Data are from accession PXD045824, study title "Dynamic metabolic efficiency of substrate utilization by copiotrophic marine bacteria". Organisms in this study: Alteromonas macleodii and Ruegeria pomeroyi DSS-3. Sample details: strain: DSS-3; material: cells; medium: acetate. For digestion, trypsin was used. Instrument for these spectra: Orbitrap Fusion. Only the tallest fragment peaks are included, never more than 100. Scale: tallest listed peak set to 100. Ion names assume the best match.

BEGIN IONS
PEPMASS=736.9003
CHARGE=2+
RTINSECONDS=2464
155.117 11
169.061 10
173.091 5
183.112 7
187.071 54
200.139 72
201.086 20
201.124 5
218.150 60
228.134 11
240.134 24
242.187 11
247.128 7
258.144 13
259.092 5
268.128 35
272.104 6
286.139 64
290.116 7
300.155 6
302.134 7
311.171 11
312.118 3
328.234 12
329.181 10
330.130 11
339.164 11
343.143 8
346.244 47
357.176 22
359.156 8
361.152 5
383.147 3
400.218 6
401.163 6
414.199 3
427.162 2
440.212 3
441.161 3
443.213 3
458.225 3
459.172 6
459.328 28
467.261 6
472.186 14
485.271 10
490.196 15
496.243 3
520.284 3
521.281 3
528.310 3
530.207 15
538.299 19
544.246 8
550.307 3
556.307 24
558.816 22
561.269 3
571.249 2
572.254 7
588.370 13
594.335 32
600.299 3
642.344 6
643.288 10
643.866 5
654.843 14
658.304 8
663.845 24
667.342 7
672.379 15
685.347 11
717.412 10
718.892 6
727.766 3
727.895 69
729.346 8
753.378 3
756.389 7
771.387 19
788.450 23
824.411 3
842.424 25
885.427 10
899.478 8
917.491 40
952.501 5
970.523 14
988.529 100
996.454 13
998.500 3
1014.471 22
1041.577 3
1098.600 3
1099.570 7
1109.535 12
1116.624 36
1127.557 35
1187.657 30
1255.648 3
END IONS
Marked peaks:
169.061: b2-18
173.091: internal AE-28
187.071: b2
200.139: y2-18
201.086: internal AE
201.124: y2-17
218.150: y2
228.134: internal GVA
242.187: internal IK
258.144: a3
259.092: internal EE
268.128: b3-18
286.139: b3
312.118: internal EAE-18
328.234: y3-18
329.181: a4
330.130: internal EAE
339.164: b4-18
346.244: y3
357.176: b4
400.218: internal AKAE
401.163: internal AEAE
443.213: b9(2+)
459.172: internal EAEE
459.328: y4
467.261: b5-18
485.271: b5
528.310: a6
538.299: b6-18
550.307: y10-17(2+)
556.307: b6
558.816: y10(2+)
588.370: y5
594.335: y11(2+)
643.866: y12(2+)
654.843: b13-18(2+)
663.845: b13(2+)
667.342: b7-18
672.379: y13(2+)
685.347: b7
717.412: y6
727.895: precursor-18(2+)
756.389: b8
788.450: y7
885.427: b9
899.478: y8-18
917.491: y8
970.523: y9-18
988.529: y9
996.454: b10-18
1014.471: b10
1109.535: b11-18
1116.624: y10
1127.557: b11
1187.657: y11
1255.648: b12
Call: EGVAKAEAEEIKAK 99%
Modified residues: none; Molecular formula: C63H109N17O23; Calculated mass: 1471.7882 Da; Mass error: -1.5 ppm; Share of listed intensity explained: 79%; Protein match: Large ribosomal subunit protein bL12 (rplL, Q5LMQ4); Protein positions: 101-114; Species: Ruegeria pomeroyi